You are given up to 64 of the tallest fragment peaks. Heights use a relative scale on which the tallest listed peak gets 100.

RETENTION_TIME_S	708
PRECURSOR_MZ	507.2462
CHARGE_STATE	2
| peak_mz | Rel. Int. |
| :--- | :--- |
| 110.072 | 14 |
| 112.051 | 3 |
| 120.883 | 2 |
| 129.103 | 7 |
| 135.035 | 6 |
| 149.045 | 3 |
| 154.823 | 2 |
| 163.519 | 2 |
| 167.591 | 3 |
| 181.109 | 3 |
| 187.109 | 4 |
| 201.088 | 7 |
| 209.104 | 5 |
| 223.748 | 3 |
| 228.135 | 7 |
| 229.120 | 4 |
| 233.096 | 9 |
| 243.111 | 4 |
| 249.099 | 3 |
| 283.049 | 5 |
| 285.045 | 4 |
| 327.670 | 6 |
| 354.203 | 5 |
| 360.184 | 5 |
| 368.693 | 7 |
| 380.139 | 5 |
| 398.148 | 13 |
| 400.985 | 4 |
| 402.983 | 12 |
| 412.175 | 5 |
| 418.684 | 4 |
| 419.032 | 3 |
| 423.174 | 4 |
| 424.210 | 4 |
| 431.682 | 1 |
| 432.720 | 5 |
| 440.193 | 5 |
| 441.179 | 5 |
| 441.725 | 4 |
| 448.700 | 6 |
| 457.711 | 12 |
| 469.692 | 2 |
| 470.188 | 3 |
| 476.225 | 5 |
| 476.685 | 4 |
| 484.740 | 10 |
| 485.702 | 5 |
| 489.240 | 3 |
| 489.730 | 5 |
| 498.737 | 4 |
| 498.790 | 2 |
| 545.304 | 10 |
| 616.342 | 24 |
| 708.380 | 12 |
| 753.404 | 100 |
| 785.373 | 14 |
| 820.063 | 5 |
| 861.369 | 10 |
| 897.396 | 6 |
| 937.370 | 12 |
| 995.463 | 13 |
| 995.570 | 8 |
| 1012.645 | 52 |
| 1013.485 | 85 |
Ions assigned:
110.072 imm. H
228.135 y2-18
229.120 y2-17
233.096 a2
360.184 y3
368.693 y7-17^2+
380.139 b3-18
398.148 b3
432.720 y8-18^2+
440.193 b8-17^2+
441.725 y8^2+
448.700 b8^2+
498.737 precursor-17^2+
545.304 y5
616.342 y6
753.404 y7
1013.485 precursor
Leading candidate: MEHAGKNQV (prob. 0.99)
Mods: none
Formula: C41H68N14O14S
Theoretical neutral mass: 1012.4760 Da
Mass error: +1.8 ppm
Cleavages seen: 6 of 8
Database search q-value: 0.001
Stretches of unproven order: G5-K6, N7-Q8

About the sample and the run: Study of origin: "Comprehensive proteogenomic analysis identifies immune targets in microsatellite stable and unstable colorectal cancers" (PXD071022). The sample is from Homo sapiens. Recorded for this sample: material: primary tumor tissue (large intestine); clinical group: mucinous adenocarcinoma; extract: HLA class I peptides (W6/32 immunoprecipitation). The peptides were analyzed without enzymatic digestion. Instrument for these spectra: Orbitrap Ascend.